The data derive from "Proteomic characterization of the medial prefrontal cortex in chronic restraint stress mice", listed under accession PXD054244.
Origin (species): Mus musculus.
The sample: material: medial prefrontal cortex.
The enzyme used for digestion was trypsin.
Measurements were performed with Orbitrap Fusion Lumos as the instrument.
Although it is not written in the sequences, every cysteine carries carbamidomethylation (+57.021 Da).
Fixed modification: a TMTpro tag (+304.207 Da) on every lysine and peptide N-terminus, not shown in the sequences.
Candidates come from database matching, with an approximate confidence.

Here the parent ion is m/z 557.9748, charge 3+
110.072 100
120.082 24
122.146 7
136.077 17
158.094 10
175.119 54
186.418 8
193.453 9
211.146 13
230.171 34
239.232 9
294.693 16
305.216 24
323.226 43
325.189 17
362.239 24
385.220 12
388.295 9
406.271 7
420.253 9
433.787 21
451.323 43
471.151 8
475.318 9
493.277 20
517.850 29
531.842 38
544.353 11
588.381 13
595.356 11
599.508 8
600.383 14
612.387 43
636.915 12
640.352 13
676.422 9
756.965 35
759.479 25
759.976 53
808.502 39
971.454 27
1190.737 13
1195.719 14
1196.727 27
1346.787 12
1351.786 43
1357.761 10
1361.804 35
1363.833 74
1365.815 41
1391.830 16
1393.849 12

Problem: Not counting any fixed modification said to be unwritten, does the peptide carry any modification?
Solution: No, nothing to report.

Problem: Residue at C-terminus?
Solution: Residue: lysine (K).

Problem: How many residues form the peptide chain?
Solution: 9 amino acid residues.

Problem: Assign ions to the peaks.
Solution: y1 +K at 451.32, y2 +H at 588.38, y2(2+) at 294.69, b1 +G at 362.24, b2 +M at 493.28, b3 +F at 640.35, b6 +TDD at 971.45, immonium H at 110.07, immonium F at 120.08, whole tag at 305.22

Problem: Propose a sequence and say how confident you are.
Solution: GMFTDDLHK (very strong)

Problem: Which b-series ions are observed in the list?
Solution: b1, b2, b3 and b6.

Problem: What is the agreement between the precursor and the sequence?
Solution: The m/z calculates to 557.9722, so the error is +4.7 ppm.

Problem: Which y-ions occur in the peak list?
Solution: y1 and y2.

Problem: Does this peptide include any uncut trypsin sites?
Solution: There are none.